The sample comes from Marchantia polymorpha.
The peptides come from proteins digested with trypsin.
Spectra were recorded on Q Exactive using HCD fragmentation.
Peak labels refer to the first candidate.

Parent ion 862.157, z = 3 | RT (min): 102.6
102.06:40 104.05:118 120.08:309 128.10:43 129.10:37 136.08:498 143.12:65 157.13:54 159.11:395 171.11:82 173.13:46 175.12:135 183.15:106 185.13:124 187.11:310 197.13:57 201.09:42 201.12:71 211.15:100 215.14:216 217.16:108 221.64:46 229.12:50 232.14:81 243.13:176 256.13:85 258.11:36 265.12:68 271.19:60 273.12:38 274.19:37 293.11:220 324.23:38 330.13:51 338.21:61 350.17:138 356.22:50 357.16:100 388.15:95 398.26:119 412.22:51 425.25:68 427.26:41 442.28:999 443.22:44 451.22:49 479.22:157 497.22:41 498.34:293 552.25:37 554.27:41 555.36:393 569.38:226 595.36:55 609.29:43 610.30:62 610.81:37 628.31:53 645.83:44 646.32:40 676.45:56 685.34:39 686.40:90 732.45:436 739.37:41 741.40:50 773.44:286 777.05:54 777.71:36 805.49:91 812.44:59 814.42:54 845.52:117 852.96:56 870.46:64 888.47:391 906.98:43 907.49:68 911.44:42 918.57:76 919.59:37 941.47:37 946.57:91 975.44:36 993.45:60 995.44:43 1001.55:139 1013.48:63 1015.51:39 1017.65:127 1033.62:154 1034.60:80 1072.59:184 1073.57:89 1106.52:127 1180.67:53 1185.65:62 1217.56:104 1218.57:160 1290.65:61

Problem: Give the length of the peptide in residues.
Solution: It has 23 residues.

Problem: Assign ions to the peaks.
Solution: 175.12: y1 +R, 498.34: y4 +PLI, 569.38: y5 +A, 732.45: y6 +Y, 845.52: y7 +L, 946.57: y8 +T, 1033.62: y9 +S, 1180.67: y10 +F, 243.13: b2 +EI, 595.36: b5 +PRV, 805.49: b7 +PI, 918.57: b8 +I, 1017.65: b9 +V, 870.46: b16²⁺, 102.06: a1, 215.14: a2, 324.23: internal PII, 388.15: internal TGND, 676.45: internal PRVPII, 120.08: imm F, 136.08: imm Y

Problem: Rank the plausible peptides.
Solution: {"EIPRVPIIVTGNDFSTLYAPLIR": "high, 99%"}

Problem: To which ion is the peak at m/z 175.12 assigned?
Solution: The peak at m/z 175.12 comes from y1, that is, the last residue (R), charge 1+.

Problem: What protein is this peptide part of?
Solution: Ribulose bisphosphate carboxylase/oxygenase activase, chloroplastic (AXG93_3242s1460, A0A176WIP6), residues 275 to 297 (shared; other genes: 1).

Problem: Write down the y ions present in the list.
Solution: y1, y4, y5, y6, y7, y8, y9 and y10.